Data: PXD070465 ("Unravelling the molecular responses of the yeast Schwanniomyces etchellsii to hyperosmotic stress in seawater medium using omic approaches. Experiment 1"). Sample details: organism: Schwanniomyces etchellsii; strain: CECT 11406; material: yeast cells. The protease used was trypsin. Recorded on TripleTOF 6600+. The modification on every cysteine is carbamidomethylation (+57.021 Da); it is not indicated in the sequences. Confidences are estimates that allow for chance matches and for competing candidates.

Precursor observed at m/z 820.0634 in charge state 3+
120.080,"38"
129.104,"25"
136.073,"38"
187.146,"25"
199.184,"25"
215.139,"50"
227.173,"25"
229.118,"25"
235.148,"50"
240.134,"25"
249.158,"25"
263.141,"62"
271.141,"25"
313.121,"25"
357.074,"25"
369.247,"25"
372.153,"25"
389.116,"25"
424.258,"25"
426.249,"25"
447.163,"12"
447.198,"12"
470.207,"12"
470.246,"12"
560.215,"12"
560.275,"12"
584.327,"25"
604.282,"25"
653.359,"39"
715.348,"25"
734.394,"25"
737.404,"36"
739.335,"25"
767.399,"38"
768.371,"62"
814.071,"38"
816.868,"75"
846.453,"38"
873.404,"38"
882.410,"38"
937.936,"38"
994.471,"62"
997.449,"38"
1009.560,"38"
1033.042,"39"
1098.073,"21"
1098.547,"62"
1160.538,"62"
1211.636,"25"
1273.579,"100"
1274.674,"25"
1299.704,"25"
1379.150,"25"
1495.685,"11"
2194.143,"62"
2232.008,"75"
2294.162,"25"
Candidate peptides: {"LLDELEITEEIYDNDGGHNLR": "very strong"}
PTMs: none; Molecular formula: C105H164N28O40; Theoretical neutral mass: 2457.1660 Da; Error: +1.0 ppm; Neutral mass: 2457.168 Da; Order taken from the database: D3-E4, T8-E10, I11-Y12, G16-R21
Annotation: 199.184 -> a2+, 227.173 -> b2+, 584.327 -> b5+, 653.359 -> y6+, 768.371 -> y7+, 814.071 -> precursor-H2O+++, 816.868 -> y14++, 873.404 -> y15++, 882.410 -> y8+, 937.936 -> y16++, 994.471 -> y17++, 997.449 -> y9+, 1273.579 -> y11+, 2232.008 -> y19+